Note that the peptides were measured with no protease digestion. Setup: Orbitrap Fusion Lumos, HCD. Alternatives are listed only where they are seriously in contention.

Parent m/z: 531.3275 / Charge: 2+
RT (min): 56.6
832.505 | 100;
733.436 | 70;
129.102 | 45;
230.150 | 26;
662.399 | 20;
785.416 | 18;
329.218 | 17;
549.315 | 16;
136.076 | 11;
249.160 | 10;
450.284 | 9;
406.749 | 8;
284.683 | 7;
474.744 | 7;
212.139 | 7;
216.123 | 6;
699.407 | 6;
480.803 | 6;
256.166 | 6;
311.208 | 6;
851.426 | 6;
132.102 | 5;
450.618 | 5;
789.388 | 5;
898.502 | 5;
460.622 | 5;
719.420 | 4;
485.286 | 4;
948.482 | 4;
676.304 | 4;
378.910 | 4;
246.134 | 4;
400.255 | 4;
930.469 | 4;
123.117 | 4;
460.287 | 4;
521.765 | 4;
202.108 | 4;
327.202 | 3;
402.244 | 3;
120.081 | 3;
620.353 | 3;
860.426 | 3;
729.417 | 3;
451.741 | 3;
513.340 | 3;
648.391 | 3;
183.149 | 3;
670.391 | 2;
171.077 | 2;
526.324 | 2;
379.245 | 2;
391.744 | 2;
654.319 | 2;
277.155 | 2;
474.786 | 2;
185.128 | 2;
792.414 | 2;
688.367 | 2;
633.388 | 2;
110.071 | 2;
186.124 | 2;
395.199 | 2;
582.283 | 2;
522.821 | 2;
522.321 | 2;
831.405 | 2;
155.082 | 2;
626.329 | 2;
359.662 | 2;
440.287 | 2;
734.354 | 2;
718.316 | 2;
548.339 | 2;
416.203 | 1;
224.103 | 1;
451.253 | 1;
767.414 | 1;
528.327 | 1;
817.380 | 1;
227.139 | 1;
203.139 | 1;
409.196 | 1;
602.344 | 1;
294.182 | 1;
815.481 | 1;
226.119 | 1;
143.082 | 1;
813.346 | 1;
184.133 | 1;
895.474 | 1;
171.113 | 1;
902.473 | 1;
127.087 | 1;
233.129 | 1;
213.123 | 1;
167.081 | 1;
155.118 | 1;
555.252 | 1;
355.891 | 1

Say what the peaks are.
y1 132.102, y3 402.244, y4 549.315, y5 662.399, y6 733.436, y7 832.505, y8++ 480.803, b2 230.150, b3 329.218, b4 400.255, b5 513.340, y7-NH3 815.481, b2-H2O 212.139, b2-NH3 213.123, b3-H2O 311.208, prec-H2O++ 522.321, VA internal 171.113, AL internal 185.128, imm. F 120.081, prec-H2O++ isotope 522.821

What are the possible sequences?
TKVALFNRL - 99%
Looks chimeric with: LPYGREDVL, 2+, precursor 531.28. Ions: y6 688.367, b7 831.405, y7 851.426, b8 930.469, y8 948.482